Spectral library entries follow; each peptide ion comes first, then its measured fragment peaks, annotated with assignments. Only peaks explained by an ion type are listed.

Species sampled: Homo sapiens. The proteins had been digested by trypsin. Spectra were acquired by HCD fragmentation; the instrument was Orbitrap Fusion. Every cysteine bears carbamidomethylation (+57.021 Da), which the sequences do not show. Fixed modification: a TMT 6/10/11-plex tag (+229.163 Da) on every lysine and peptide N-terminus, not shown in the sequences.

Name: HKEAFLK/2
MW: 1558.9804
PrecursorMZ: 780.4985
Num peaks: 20
230.170 100 whole tag
339.234 6 a1
367.229 21 b1
376.275 62 y1
489.361 20 y2
536.322 13 b5^2+
592.864 10 b6^2+
597.388 21 y6^2+
636.427 22 y3
707.466 33 y4
724.492 20 b2
771.494 22 precursor-18^2+
836.508 29 y5
853.531 35 b3
924.569 22 b4
1043.641 6 a5
1071.639 33 b5
1156.724 9 a6
1184.723 37 b6
1193.769 31 y6
Assignment confidence: high

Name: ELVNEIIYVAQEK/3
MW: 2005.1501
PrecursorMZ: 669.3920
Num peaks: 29
102.055 6 Imm-E
136.076 33 Imm-Y
200.103 4 int AQ
230.170 12 whole tag
235.144 10 int YV-28
244.093 5 int NE
249.160 3 int IY-28
263.139 6 int YV
277.155 4 int IY
308.187 4 y3-18^2+
317.192 3 y3^2+
376.276 47 y1
472.297 7 b2
487.308 3 y2-18
505.319 40 y2
571.366 18 b3
616.350 12 y3-17
633.377 45 y3
685.409 21 b4
687.388 6 y4-17
704.414 79 y4
786.457 7 y5-17
803.483 29 y5
814.452 100 b5
927.536 92 b6
966.547 23 y6
1040.620 55 b7
1079.632 8 y7
1203.685 14 b8
Assignment confidence: high